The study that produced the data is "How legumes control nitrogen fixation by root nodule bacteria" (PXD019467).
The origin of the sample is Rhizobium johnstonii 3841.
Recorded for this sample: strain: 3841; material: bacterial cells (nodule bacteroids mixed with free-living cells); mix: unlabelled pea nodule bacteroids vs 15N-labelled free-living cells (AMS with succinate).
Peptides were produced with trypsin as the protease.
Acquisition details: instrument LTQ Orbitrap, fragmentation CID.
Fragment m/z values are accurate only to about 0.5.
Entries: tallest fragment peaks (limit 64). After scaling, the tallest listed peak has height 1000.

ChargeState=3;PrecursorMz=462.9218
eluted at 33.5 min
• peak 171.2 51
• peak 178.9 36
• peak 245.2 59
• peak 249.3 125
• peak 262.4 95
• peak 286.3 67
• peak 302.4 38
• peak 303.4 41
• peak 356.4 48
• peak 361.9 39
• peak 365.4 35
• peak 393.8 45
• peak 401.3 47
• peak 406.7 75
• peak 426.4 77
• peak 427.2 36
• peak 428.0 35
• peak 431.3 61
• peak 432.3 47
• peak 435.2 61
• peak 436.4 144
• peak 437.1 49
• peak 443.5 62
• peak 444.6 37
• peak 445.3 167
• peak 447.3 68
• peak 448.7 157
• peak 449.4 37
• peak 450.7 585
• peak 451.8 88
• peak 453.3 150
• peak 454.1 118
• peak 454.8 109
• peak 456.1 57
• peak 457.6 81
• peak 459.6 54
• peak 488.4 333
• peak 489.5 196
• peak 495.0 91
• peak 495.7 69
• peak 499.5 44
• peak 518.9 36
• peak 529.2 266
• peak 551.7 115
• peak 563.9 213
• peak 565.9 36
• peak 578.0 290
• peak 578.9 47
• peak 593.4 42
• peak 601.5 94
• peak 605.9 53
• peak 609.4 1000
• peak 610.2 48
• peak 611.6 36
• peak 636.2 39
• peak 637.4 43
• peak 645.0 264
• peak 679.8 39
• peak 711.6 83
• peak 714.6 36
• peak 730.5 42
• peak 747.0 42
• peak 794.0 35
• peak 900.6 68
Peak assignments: y2 (262.4); y4 (488.4); y5 (601.5); y6 (714.6); y7²⁺ (426.4); y8²⁺ (495.0); y9²⁺ (551.7); b2 (171.2); b3 (286.3); b7²⁺ (393.8); b8²⁺ (450.7)
Assignment: VADIHHLLPESR, almost certain, 99%
Mods: none
Formula: C61H99N19O18
Theoretical neutral mass: 1385.7415 Da
Matched intensity: 23%
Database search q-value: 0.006
Protein match: prephenate dehydratase (RL0139, Q1MN24)